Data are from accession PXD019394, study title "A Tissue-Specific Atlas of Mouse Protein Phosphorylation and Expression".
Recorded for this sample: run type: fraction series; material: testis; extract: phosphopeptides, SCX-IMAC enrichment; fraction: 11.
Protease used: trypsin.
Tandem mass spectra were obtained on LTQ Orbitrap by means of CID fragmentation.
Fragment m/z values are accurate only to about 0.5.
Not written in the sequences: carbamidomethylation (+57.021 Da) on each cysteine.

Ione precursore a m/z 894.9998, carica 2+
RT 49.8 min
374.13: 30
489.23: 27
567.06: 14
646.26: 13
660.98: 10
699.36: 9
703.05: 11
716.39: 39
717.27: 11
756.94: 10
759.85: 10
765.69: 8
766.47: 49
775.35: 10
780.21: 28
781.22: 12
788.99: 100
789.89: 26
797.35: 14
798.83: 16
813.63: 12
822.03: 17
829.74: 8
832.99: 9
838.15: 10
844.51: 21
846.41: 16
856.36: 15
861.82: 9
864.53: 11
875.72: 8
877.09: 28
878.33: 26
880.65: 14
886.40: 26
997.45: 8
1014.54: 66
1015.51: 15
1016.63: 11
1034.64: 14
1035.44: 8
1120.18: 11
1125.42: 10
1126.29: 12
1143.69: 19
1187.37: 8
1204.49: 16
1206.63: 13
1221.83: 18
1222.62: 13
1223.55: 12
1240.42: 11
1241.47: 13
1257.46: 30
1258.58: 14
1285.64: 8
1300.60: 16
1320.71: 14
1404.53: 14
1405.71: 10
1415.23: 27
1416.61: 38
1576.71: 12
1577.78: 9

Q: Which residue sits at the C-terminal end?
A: Lysine (K).

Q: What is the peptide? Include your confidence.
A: VITAFNEGLKNLDNLK
Chance of being right: 0.99

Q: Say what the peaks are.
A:
* 374.13 = y3
* 489.23 = y4
* 646.26 = b6
* 703.05 = y12^2+
* 716.39 = y6
* 717.27 = y6 isotope
* 775.35 = b7
* 788.99 = y14^2+
* 844.51 = y7
* 997.45 = y9-NH3
* 1014.54 = y9
* 1015.51 = y9 isotope
* 1143.69 = y10
* 1257.46 = y11
* 1258.58 = y11 isotope
* 1300.60 = b12
* 1404.53 = y12
* 1405.71 = y12 isotope
* 1576.71 = y14
* 1577.78 = y14 isotope

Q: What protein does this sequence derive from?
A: Hemoglobin subunit beta-2 (Hbb-b2, P02089), residues 68 to 83; the same sequence is also encoded elsewhere (other genes: 1).

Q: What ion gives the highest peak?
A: The signal at m/z 788.99 corresponds to y14^2+, namely the last 14 residues (TAFNEGLKNLDNLK), charge 2+.